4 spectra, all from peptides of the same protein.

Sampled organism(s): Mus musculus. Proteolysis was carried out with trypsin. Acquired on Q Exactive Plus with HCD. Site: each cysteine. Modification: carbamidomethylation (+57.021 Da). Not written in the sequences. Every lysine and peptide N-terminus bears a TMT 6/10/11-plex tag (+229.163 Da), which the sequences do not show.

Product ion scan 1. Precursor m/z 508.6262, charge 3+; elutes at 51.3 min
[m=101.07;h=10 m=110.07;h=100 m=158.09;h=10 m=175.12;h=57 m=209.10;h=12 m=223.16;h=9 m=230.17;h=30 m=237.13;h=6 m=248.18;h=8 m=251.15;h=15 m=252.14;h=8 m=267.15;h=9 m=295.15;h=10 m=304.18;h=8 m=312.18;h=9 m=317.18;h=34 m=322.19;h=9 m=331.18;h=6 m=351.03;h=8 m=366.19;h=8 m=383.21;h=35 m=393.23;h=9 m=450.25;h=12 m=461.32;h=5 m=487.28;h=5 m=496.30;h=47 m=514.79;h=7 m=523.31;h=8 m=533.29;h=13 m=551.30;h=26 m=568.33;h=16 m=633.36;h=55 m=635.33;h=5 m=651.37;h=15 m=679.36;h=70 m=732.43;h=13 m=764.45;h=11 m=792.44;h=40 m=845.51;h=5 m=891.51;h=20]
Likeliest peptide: YGTQLVHLAHR, probability 0.99
Identified fragments:
m/z 175.12: y1
m/z 312.18: y2
m/z 383.21: y3
m/z 496.30: y4
m/z 633.36: y5
m/z 317.18: y5 2+
m/z 732.43: y6
m/z 845.51: y7
m/z 487.28: y8 2+
m/z 393.23: b1
m/z 450.25: b2
m/z 551.30: b3
m/z 679.36: b4
m/z 792.44: b5
m/z 891.51: b6
m/z 514.79: b7 2+
m/z 158.09: y1-NH3
m/z 295.15: y2-NH3
m/z 366.19: y3-NH3
m/z 533.29: b3-H2O
m/z 523.31: a3
m/z 651.37: a4
m/z 764.45: a5
m/z 209.10: internal AH
m/z 223.16: internal HL-CO
m/z 237.13: internal VH
m/z 251.15: internal HL
m/z 322.19: internal HLA
m/z 101.07: immonium Q
m/z 110.07: immonium H
m/z 230.17: tag ion

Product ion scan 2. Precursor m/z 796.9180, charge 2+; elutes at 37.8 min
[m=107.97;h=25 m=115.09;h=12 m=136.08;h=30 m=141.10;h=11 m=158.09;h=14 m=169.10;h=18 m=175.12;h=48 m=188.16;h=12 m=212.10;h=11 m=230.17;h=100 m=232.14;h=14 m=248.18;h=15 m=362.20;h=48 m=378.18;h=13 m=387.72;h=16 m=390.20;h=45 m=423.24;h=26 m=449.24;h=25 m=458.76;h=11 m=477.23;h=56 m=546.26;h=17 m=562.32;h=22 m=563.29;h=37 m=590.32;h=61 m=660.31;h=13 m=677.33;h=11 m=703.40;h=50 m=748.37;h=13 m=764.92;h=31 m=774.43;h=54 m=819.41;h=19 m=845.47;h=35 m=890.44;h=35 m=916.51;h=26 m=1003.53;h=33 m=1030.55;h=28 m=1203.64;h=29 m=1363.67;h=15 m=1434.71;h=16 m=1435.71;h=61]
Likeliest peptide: CSILAAANPAYGR, probability 0.99
Identified fragments:
m/z 175.12: y1
m/z 232.14: y2
m/z 563.29: y5
m/z 677.33: y6
m/z 748.37: y7
m/z 819.41: y8
m/z 890.44: y9
m/z 1003.53: y10
m/z 1203.64: y12
m/z 390.20: b1
m/z 477.23: b2
m/z 590.32: b3
m/z 703.40: b4
m/z 774.43: b5
m/z 845.47: b6
m/z 916.51: b7
m/z 1030.55: b8
m/z 158.09: y1-NH3
m/z 378.18: y3-NH3
m/z 546.26: y5-NH3
m/z 660.31: y6-NH3
m/z 362.20: a1
m/z 449.24: a2
m/z 562.32: a3
m/z 141.10: internal PA-CO
m/z 169.10: internal PA
m/z 212.10: internal NP
m/z 136.08: immonium Y
m/z 230.17: tag ion

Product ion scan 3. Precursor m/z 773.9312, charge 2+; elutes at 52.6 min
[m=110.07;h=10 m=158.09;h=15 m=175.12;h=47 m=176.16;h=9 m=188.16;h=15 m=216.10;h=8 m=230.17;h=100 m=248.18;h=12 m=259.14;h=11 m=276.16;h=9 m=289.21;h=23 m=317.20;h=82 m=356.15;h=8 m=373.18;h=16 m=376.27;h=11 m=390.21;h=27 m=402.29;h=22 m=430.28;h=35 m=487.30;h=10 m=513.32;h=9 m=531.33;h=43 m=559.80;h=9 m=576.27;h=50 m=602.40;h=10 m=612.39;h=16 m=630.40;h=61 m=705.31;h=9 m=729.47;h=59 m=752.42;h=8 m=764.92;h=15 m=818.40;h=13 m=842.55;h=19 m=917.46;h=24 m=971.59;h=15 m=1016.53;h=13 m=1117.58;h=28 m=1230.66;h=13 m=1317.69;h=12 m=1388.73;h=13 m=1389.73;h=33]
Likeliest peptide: SITVVLEGENTR, probability 0.99
Identified fragments:
m/z 175.12: y1
m/z 276.16: y2
m/z 390.21: y3
m/z 576.27: y5
m/z 705.31: y6
m/z 818.40: y7
m/z 917.46: y8
m/z 1016.53: y9
m/z 1117.58: y10
m/z 1230.66: y11
m/z 317.20: b1
m/z 430.28: b2
m/z 531.33: b3
m/z 630.40: b4
m/z 729.47: b5
m/z 842.55: b6
m/z 971.59: b7
m/z 158.09: y1-NH3
m/z 259.14: y2-NH3
m/z 373.18: y3-NH3
m/z 513.32: b3-H2O
m/z 612.39: b4-H2O
m/z 289.21: a1
m/z 402.29: a2
m/z 602.40: a4
m/z 764.92: prec-H2O 2+
m/z 216.10: internal NT
m/z 230.17: tag ion

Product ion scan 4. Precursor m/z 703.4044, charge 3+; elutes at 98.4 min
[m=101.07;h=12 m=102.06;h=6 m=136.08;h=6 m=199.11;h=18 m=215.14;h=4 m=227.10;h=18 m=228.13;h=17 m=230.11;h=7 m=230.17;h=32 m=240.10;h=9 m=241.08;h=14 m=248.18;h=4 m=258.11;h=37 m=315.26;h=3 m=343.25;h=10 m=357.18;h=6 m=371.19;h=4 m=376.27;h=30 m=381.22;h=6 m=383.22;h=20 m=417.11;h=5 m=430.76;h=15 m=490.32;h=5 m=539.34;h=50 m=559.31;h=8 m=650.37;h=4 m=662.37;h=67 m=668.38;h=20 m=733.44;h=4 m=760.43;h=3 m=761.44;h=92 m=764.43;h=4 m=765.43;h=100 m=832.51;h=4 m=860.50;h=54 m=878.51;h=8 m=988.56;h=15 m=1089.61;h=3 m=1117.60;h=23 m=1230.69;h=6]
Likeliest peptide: LFGDVVQELLPEYK, probability 0.99
Identified fragments:
m/z 376.27: y1
m/z 539.34: y2
m/z 668.38: y3
m/z 765.43: y4
m/z 383.22: y4 2+
m/z 878.51: y5
m/z 343.25: b1
m/z 490.32: b2
m/z 662.37: b4
m/z 761.44: b5
m/z 860.50: b6
m/z 988.56: b7
m/z 1117.60: b8
m/z 1230.69: b9
m/z 650.37: y3-H2O
m/z 430.76: y5-H2O 2+
m/z 315.26: a1
m/z 733.44: a5
m/z 832.51: a6
m/z 1089.61: a8
m/z 199.11: internal PE-CO
m/z 227.10: internal PE
m/z 228.13: internal VQ
m/z 230.11: internal QE-CO
m/z 240.10: internal QE-H2O
m/z 258.11: internal QE
m/z 357.18: internal VQE
m/z 371.19: internal QEL
m/z 101.07: immonium Q
m/z 102.06: immonium E
m/z 136.08: immonium Y
m/z 230.17: tag ion

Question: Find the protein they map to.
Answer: DNA replication licensing factor MCM7 (Mcm7, Q61881).

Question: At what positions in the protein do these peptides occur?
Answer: YGTQLVHLAHR (33-43), LFGDVVQELLPEYK (76-89), SITVVLEGENTR (252-263), CSILAAANPAYGR (482-494).

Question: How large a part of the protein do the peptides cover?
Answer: 50 of 719 residues covered (7%).